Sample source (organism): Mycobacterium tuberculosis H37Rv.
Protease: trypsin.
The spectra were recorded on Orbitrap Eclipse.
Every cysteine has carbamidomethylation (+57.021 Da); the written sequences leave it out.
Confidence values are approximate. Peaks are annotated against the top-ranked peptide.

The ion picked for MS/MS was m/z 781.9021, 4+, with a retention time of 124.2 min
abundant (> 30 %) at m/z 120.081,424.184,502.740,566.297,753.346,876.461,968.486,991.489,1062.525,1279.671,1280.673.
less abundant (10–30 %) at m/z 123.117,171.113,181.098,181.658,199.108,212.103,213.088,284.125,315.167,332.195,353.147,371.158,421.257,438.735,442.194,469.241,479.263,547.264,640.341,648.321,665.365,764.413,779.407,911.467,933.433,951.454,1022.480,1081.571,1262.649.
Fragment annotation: y3 (332.195), y4 (479.263), y5 (566.297), y6 (665.365), y7 (779.407), y8 (876.461), y8++ (438.735), y9 (991.489), y10 (1062.525), y12 (1262.649), b2 (213.088), b3 (284.125), b4 (371.158), b5 (442.194), b8 (753.346), b10 (951.454), b11 (1022.480), y3-NH3 (315.167), b4-H2O (353.147), b5-H2O (424.184), b10-H2O (933.433), internal PT-CO (171.113), internal PT-H2O (181.098), internal PT (199.108), internal PN (212.103), internal PTAAQ (469.241), imm F (120.081)
Top candidate: DPASAPDVPTAAQLTSLLNSLADPNVSFANK (very strong, 99%)
PTMs: none
Matched intensity: 70%
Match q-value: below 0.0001
Protein: Low molecular weight antigen MTB12 (mtb12, P9WIN7)
Position in protein: 49-79
Apparently also in the isolation window: VSIGGSDSTFLPTLGEFVDFVR (3+), giving y3 (421.257), y7 (911.467), y8 (968.486), y9 (1081.571), y11 (1279.671)